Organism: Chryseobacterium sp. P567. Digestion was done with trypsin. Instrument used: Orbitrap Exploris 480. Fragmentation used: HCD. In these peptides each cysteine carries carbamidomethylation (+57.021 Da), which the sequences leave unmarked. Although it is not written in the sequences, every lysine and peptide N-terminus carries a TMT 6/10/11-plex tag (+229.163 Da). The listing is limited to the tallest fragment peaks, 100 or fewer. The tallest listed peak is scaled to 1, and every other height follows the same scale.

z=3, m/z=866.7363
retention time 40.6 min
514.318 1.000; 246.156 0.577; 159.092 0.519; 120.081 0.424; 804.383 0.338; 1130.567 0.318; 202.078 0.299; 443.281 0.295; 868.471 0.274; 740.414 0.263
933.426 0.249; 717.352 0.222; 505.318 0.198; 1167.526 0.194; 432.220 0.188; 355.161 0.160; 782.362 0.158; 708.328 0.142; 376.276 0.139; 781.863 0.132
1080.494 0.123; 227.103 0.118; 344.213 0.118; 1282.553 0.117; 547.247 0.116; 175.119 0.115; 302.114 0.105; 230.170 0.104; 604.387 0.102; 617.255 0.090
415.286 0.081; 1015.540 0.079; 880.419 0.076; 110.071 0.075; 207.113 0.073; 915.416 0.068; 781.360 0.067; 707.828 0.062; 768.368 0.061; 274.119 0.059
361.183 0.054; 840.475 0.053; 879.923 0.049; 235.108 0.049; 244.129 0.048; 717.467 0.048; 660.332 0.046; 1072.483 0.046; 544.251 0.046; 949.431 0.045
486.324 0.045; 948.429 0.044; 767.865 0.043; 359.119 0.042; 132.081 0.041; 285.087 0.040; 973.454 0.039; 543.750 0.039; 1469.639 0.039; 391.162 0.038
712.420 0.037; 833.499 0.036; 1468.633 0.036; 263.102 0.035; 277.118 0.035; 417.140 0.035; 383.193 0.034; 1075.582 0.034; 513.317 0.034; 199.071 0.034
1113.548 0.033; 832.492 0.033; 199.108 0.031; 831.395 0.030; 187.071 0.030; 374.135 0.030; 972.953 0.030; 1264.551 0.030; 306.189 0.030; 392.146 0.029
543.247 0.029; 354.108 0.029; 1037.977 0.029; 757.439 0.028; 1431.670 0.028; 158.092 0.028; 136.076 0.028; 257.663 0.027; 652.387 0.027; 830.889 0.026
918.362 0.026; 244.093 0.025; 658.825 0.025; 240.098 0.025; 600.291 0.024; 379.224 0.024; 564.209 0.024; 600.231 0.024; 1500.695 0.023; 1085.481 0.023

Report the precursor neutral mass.
The m/z less the proton mass (1.00728), all multiplied by 3, is 2597.187 Da.

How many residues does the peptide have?
21 amino acid residues.

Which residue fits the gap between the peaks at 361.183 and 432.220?
The spacing of 71.037 matches alanine (A), whose residue mass is 71.037.

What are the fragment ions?
y1 (175.119), y2 (246.156), y3 (361.183), y4 (432.220), y5 (547.247), y6 (660.332), y7 (717.352), y8 (804.383), y9 (933.426), y10 (1080.494), y11 (1167.526), y12 (1282.553), y13 (1468.633), b1 (344.213), b2 (443.281), b3 (514.318), b5 (740.414), b6 (868.471), b7 (1015.540), b8 (1130.567), b10 (1431.670), y1-NH3 (158.092), y9-H2O (915.416), y12-H2O (1264.551), b8-NH3 (1113.548), b11-H2O (1500.695), a2 (415.286), a3 (486.324), a5 (712.420), a6 (840.475), internal DA (187.071), internal PE-CO (199.108), internal SF-CO (207.113), internal PE (227.103), internal SF (235.108), internal FD (263.102), internal DW-CO (274.119), internal FE (277.118), internal DW (302.114), internal PEQ (355.161), internal QFD (391.162), internal DWD (417.140), internal FDWD (564.209), internal PEQFD (617.255), imm. F (120.081), imm. W (159.092), cleaved tag (230.170), y13 13C (1469.639)

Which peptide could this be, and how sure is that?
* NVAPEQFDWDSFESGLDADAR (high, 99%)